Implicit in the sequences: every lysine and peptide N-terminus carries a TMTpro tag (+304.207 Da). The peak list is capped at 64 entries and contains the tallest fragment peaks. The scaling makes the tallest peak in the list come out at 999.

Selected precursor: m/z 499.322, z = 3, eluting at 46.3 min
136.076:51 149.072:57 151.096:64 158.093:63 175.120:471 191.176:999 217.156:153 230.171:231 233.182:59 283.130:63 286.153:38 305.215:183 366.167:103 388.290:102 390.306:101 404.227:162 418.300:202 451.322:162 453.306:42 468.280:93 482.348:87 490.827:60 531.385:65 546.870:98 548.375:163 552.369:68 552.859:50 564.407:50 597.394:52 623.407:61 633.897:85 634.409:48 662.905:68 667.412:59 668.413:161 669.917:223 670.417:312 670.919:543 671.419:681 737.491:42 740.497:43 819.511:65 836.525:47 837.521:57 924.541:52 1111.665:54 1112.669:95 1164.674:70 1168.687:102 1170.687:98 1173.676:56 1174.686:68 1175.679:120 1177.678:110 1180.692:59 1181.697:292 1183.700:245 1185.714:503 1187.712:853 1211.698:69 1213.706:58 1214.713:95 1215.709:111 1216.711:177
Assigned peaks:
y1: 175.120
y3: 404.227
b1: 418.300
b2: 531.385
b3++: 482.348
b4++: 546.870
b5++: 597.394
y1-NH3: 158.093
y2-NH3: 286.153
a1: 390.306
whole tag: 305.215
Peptide: IIKETQR - 0.90
Mods: only the fixed ones; Molecular formula: C54[13C]14H120N14[15N]4O18; Theoretical neutral mass: 1494.9379 Da; Bond coverage: 6 of 6; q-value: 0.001; Order not shown by the fragments: none

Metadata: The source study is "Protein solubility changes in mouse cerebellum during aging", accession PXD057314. The sample was obtained from Mus musculus. The study examines how protein solubility in mouse cerebellum changes with age, profiling soluble and insoluble (insolubilome) tissue fractions. Samples were pooled in one 18-plex TMT set, and each run is one basic pH reverse phase fraction of that pooled mix. The sample: run type: fraction series; material: cerebellum; fraction: 20. The proteins had been digested by trypsin. The mass spectrometer used was Orbitrap Exploris 480, with HCD as the fragmentation method.